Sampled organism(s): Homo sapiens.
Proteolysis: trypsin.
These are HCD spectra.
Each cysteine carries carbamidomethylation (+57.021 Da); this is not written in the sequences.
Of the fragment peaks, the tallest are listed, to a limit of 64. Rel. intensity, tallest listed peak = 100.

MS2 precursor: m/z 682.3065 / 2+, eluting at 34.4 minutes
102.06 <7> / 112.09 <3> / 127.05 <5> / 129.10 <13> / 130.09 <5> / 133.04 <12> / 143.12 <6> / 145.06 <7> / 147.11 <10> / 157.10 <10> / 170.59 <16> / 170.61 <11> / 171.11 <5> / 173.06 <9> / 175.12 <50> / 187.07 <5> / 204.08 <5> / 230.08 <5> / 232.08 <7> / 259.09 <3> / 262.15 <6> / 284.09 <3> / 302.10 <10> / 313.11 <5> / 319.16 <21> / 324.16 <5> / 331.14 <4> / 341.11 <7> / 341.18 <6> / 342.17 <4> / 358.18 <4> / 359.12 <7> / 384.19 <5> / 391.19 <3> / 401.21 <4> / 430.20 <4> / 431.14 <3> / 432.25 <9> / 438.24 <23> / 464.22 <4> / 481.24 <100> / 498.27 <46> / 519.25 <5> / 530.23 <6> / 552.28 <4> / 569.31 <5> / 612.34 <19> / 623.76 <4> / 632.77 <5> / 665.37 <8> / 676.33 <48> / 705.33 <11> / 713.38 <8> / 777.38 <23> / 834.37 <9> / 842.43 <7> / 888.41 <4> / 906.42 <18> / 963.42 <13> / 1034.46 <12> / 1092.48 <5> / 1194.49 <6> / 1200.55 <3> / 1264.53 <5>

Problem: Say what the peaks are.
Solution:
y(1): 147.11
y(3): 319.16
y(4): 432.25
y(6): 676.33
y(7): 777.38
y(8): 906.42
y(10): 1092.48
y(12): 1264.53
y(12)^2: 632.77
b(2): 157.10
y(1)-NH3: 130.09
y(6)-CH4SO: 612.34
y(7)-CH4SO: 713.38
y(8)-CH4SO: 842.43
y(8)-H2O: 888.41
y(12)-H2O^2: 623.76
a(2): 129.10
internal GN[Deamidated]G: 230.08
internal N[Deamidated]GE-H2O: 284.09
internal N[Deamidated]GE: 302.10
internal PM[Oxidation]I: 358.18
internal GN[Deamidated]GE: 359.12
internal N[Deamidated]GEE: 431.14
internal PM[Oxidation]IGD: 530.23
Imm-E: 102.06

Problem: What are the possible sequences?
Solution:
* VGN[Deamidated]GEETPM[Oxidation]IGDK (confidence 99%)

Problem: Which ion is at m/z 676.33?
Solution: The ion at m/z 676.33 is y(6), corresponding to the last 6 residues (PMIGDK), charge 1+.

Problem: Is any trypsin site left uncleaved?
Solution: Zero.